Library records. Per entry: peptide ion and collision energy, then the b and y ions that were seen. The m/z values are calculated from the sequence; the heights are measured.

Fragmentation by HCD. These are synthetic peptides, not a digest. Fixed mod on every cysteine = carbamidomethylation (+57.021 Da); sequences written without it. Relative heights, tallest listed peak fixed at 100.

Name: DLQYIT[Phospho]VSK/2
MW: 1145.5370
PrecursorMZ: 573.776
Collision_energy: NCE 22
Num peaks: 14
147.113 5 y1
229.118 40 b2
234.145 12 y2
333.213 5 y3
357.177 45 b3
459.720 49 y7 2+
514.227 28 y4
516.262 8 y8 2+
520.240 19 b4
627.311 24 y5
633.324 9 b5
790.375 100 y6
918.433 22 y7
1000.439 2 b8

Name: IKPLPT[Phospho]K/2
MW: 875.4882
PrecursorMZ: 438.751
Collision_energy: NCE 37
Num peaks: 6
147.113 68 y1
242.186 72 b2
339.239 16 b3
425.180 100 y3
538.264 13 y4
635.316 76 y5

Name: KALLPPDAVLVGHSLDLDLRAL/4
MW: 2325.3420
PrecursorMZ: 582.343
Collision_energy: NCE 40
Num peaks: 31
132.102 16 y1
200.139 5 b2
203.139 1 y2
262.184 2 b5 2+
313.223 13 b3
359.240 13 y3
368.224 2 b7 2+
403.742 2 b8 2+
408.235 2 y7 2+
426.307 77 b4
472.324 100 y4
523.360 20 b5
576.822 25 y10 2+
587.351 25 y5
605.333 18 y11 2+
654.867 19 y12 2+
700.435 22 y6
711.409 23 y13 2+
735.440 26 b7
760.943 5 y14 2+
796.462 2 y15 2+
806.477 39 b8
815.462 21 y7
853.975 3 y16 2+
902.502 4 y17 2+
905.545 16 b9
928.546 21 y8
1015.578 49 y9
1152.637 5 y10
1209.659 15 y11
1308.727 4 y12

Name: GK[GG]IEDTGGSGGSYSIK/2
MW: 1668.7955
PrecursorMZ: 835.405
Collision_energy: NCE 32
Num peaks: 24
147.113 12 y1
260.197 8 y2
300.167 56 b2
347.229 18 y3
413.251 47 b3
510.292 16 y4
542.293 11 b4
597.324 9 y5
654.346 10 y6
657.320 8 b5
711.367 23 y7
758.368 8 b6
798.399 14 y8
806.894 5 y15 2+
815.389 3 b7
855.421 24 y9
912.442 67 y10
959.443 3 b9
1013.490 66 y11
1128.517 64 y12
1257.559 100 y13
1370.643 73 y14
1410.613 2 b14
1523.697 2 b15

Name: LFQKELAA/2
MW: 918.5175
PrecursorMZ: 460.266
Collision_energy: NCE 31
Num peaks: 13
161.092 72 y2
261.160 61 b2
323.682 11 b5 2+
389.218 19 b3
403.219 8 y4
403.724 9 y7 2+
517.313 9 b4
531.314 69 y5
646.356 100 b5
659.372 86 y6
759.440 42 b6
806.441 56 y7
830.477 16 b7

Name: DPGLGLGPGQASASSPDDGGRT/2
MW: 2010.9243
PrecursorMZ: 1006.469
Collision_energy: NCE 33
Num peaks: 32
213.087 30 b2
270.108 81 b3
276.167 3 y2
333.188 5 y3
383.193 17 b4
390.210 100 y4
440.214 64 b5
505.237 44 y5
553.298 62 b6
610.320 48 b7
620.263 5 y6
624.776 1 y13 2+
701.813 28 y15 2+
707.372 2 b8
717.316 57 y7
730.324 23 y16 2+
764.394 4 b9
786.866 4 y17 2+
804.348 30 y8
815.377 3 y18 2+
871.919 2 y19 2+
891.380 43 y9
892.452 10 b10
948.956 10 y21 2+
962.417 32 y10
1049.449 55 y11
1120.487 53 y12
1208.591 1 b14
1248.545 8 y13
1305.567 8 y14
1402.619 33 y15
1459.641 29 y16

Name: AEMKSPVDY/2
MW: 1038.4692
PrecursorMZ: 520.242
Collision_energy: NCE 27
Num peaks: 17
182.081 94 y1
201.087 61 b2
297.108 100 y2
322.657 9 b6 2+
332.127 5 b3
372.191 5 b7 2+
429.705 6 b8 2+
460.222 14 b4
493.229 20 y4
547.254 30 b5
580.261 18 y5
644.307 8 b6
708.356 22 y6
743.376 71 b7
839.397 83 y7
858.403 56 b8
968.439 4 y8

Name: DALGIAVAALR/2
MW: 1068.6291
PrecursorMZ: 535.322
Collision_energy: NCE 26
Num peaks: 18
175.119 4 y1
187.071 37 b2
288.203 5 y2
300.155 30 b3
357.177 71 b4
357.237 4 y7 2+
359.240 14 y3
430.277 29 y4
442.290 25 y9 2+
470.261 22 b5
529.346 35 y5
541.298 9 b6
600.383 100 y6
640.366 3 b7
711.404 1 b8
713.467 16 y7
770.488 62 y8
883.572 6 y9